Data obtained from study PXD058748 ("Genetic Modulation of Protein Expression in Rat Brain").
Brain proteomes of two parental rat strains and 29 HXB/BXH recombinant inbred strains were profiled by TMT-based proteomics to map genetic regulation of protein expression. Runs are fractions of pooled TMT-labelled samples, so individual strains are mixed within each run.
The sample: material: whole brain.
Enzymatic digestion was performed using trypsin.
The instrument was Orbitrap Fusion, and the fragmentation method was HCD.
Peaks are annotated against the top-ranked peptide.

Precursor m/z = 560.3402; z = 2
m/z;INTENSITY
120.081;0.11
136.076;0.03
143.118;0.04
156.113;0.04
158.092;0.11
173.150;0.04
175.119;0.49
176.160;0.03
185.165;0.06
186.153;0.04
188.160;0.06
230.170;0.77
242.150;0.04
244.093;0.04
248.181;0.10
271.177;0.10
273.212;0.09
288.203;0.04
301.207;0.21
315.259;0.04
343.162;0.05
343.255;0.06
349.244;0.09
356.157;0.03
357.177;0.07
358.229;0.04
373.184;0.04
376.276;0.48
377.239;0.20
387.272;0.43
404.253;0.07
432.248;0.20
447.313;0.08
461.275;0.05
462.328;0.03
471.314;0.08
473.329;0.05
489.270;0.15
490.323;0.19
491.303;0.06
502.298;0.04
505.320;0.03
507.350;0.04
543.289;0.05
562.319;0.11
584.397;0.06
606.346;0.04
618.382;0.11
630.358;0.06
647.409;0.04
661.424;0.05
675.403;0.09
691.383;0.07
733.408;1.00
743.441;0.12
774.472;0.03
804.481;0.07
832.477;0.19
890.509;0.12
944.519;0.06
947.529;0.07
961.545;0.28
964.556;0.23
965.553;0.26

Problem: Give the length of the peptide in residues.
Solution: It has 7 residues.

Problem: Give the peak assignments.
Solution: b4 (733.408), intact tag (230.170), y1 (175.119), y3 (387.272), b1 (377.239), b5 (832.477), b2 (490.323), y6 (743.441), b3 (618.382), y1-NH3 (158.092), immonium F (120.081), y2-NH3 (271.177), a1 (349.244), int LQD (357.177), a5 (804.481), y5 (630.358), int QDV (343.162), y2 (288.203), y4 (502.298), int QD (244.093), int LQ (242.150), a2 (462.328)

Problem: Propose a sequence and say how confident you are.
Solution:
1) [TMT6plex]-FLQDVIR, 99%

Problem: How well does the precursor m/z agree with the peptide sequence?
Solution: The error is +0.7 ppm relative to the theoretical m/z of 560.3398.

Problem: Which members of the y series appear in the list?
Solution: y1, y2, y3, y4, y5 and y6.

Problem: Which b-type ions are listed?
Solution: b1, b2, b3, b4 and b5.

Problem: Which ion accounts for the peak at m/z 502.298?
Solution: At m/z 502.298: y4, corresponding to the last 4 residues (DVIR), charge 1+.